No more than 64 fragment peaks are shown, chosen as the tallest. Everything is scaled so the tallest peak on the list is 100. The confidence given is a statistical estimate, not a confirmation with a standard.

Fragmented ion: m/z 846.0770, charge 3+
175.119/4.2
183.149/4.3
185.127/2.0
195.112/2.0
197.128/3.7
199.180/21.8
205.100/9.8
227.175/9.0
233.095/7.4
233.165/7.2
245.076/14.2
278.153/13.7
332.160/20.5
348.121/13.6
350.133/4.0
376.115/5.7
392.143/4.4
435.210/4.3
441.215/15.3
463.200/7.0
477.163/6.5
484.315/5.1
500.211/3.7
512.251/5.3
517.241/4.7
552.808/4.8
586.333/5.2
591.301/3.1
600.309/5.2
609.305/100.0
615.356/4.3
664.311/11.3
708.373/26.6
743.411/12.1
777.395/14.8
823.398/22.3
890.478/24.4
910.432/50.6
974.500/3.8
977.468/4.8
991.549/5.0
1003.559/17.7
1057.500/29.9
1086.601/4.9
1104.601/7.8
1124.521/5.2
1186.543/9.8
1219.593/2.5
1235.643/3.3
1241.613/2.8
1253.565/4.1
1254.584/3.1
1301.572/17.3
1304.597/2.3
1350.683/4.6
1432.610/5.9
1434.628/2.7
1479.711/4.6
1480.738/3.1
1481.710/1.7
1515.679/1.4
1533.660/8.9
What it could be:
1. IIKEMQFITMDEFSDVPAYMK	99%
Calculated mass: 2535.2099 Da
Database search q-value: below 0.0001
Protein match: SKA complex subunit 1 (Ska1, Q9CPV1)
Protein positions: 132-152
Organism: Mus musculus
Precursor neutral mass: 2535.209 Da
Assignments:
m/z 278.153: y2
m/z 441.215: y3
m/z 512.251: y4
m/z 609.305: y5
m/z 708.373: y6
m/z 823.398: y7
m/z 910.432: y8
m/z 1057.500: y9
m/z 1186.543: y10
m/z 1301.572: y11
m/z 1432.610: y12
m/z 1533.660: y13
m/z 227.175: b2
m/z 484.315: b4
m/z 615.356: b5
m/z 743.411: b6
m/z 890.478: b7
m/z 1003.559: b8
m/z 1104.601: b9
m/z 552.808: b9 2+
m/z 1235.643: b10
m/z 1350.683: b11
m/z 1479.711: b12
m/z 1086.601: b9-H2O
m/z 199.180: a2
m/z 197.128: internal VP
m/z 205.100: internal TM-CO
m/z 233.095: internal TM
m/z 245.076: internal DE
m/z 332.160: internal PAY
m/z 348.121: internal TMD
m/z 350.133: internal FSD
m/z 376.115: internal MDE
m/z 392.143: internal DEF
m/z 463.200: internal PAYM
m/z 477.163: internal TMDE
m/z 517.241: internal KEMQ

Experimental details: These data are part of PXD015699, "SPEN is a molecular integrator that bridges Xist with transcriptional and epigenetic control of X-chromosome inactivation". Species sampled: Mus musculus. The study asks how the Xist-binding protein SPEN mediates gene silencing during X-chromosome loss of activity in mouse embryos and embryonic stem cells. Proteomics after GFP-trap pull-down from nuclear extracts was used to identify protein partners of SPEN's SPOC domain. Sample details: material: nuclear extract; extract: GFP-trap immunoprecipitate. Enzyme: trypsin. Measured on Q Exactive HF-X (HCD).